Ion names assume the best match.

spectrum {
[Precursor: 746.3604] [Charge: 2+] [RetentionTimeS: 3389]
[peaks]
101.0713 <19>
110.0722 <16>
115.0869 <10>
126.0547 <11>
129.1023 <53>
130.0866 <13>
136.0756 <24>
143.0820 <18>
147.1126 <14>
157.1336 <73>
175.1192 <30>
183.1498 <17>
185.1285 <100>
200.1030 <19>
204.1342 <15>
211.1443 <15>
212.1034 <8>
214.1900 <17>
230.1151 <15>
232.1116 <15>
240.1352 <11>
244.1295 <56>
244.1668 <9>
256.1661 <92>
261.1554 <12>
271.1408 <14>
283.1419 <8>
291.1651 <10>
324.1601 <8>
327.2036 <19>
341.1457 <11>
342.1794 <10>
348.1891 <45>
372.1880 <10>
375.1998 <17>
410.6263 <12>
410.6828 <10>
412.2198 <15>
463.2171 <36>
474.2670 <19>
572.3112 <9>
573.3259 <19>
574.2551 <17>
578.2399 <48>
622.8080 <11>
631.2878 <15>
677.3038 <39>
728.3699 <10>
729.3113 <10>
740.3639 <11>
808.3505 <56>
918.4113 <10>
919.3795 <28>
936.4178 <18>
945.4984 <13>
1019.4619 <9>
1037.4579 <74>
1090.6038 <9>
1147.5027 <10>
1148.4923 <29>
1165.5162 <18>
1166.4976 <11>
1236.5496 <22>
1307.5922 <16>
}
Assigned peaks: {"147.1126": "y1 +K", "204.1342": "y2 +G", "291.1651": "y3 +S", "348.1891": "y4 +G", "463.2171": "y5 +D", "578.2399": "y6 +D", "677.3038": "y7 +V", "808.3505": "y8 +M", "936.4178": "y9 +Q", "1037.4579": "y10 +T", "1165.5162": "y11 +Q", "1236.5496": "y12 +A", "1307.5922": "y13 +A", "185.1285": "b2 +AL", "256.1661": "b3 +A", "327.2036": "b4 +A", "129.1023": "y1-H2O", "130.0866": "y1-NH3", "918.4113": "y9-H2O", "919.3795": "y9-NH3", "1147.5027": "y11-H2O", "1148.4923": "y11-NH3", "574.2551": "y11-H2O(2+)", "157.1336": "a2", "115.0869": "int. AA-CO", "143.0820": "int. AA", "200.1030": "int. AQ", "212.1034": "int. QT-H2O", "230.1151": "int. QT", "271.1408": "int. AAQ", "372.1880": "int. AAQT", "101.0713": "Q immonium"}
Sequence: ALAAQTQMVDDGSGK - 0.99
Modified residues: none
Molecular formula: C60H102N18O24S
Calculated mass: 1490.7035 Da
Precursor mass error: +1.8 ppm
Intensity explained: 67%
Bond coverage: 13 of 14
From protein: HP domain-containing protein (DPMN_188841, A0A9D4IBQ5)

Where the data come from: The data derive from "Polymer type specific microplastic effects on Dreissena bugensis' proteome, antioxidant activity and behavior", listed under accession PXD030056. The sample analysed here came from Dreissena rostriformis bugensis. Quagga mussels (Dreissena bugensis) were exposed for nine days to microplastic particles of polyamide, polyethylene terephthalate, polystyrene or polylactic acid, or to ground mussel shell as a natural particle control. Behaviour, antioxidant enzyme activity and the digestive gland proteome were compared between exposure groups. The sample: material: digestive gland. Proteolysis: trypsin. The instrument was Q Exactive HF-X.